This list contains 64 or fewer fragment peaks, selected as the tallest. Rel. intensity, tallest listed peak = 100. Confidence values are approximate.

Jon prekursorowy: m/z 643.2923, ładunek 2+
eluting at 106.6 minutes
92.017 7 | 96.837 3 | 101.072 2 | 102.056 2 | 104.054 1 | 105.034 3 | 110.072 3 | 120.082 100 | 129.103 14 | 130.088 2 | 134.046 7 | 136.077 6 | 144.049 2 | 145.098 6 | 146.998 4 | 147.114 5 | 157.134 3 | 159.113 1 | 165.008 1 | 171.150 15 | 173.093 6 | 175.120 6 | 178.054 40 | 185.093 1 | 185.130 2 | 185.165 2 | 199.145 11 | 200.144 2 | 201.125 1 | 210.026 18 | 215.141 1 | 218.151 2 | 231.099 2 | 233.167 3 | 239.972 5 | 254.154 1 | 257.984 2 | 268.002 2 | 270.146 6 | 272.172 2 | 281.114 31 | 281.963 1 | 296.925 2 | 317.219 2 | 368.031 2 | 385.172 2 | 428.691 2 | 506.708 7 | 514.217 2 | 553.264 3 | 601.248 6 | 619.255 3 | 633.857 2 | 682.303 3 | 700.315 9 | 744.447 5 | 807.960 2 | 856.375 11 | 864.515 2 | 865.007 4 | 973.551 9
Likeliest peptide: TATEESVSSLFD
Confidence: strong, 90%
PTMs: none; Chemical formula: C54H84N12O24; Theoretical neutral mass: 1284.5721 Da; Mass error: -1.6 ppm; Explained intensity: 43%; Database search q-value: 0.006; Neutral mass: 1284.570 Da; Order not fixed by the main ion series: T1-A2, T3-S6, V7-L10
Peak identities: 134.046 y1 +D, 281.114 y2 +F, 173.093 b2 +TA, 619.255 b6, 385.172 b4-H2O, 514.217 b5-H2O, 601.248 b6-H2O, 700.315 b7-H2O, 145.098 a2, 201.125 internal SL, 231.099 internal TE, 102.056 Imm-E, 120.082 Imm-F

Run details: The digest was prepared with trypsin. Run on Q Exactive.